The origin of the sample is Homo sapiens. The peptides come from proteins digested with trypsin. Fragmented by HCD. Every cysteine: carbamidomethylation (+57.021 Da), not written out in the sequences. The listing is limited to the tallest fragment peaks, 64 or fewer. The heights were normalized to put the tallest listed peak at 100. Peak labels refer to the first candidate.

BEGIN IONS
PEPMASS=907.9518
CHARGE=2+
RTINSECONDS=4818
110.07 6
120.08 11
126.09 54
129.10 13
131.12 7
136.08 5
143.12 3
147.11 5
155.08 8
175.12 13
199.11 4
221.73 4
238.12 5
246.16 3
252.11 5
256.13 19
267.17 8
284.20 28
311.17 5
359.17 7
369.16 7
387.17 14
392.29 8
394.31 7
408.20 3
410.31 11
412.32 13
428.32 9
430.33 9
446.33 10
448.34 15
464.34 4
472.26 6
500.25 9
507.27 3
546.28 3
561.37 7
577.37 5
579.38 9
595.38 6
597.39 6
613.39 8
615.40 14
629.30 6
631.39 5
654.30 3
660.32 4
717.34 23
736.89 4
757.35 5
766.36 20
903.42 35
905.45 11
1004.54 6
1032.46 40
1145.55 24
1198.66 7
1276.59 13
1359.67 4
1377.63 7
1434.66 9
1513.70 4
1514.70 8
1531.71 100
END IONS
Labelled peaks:
175.12 → y1 +R
246.16 → y2 +A
546.28 → y4 +NW
660.32 → y5 +N
717.34 → y6 +G
903.42 → y7 +W
1032.46 → y8 +E
1145.55 → y9 +I
1276.59 → y10 +M
1377.63 → y11 +T
1434.66 → y12 +G
1531.71 → y13 +P
766.36 → y13++
284.20 → b2 +[Acetyl]-LK
1513.70 → y13-H2O
757.35 → y13-H2O++
267.17 → b2-NH3
155.08 → int(PG)
238.12 → int(PGT-H2O)
256.13 → int(PGT)
387.17 → int(PGTM)
500.25 → int(PGTMI)
629.30 → int(PGTMIE)
Likeliest peptide: [Acetyl]-LKPGTMIEWGNNWAR [99%]
Modified residues: acetylation on the N-terminus | Elemental formula: C82H123N23O22S | Calculated mass: 1813.8934 Da | Mass error: -2.4 ppm | Bond coverage: 12 of 14 | Protein's organism: Homo sapiens | Order taken from the database: L1-K2, N12-W13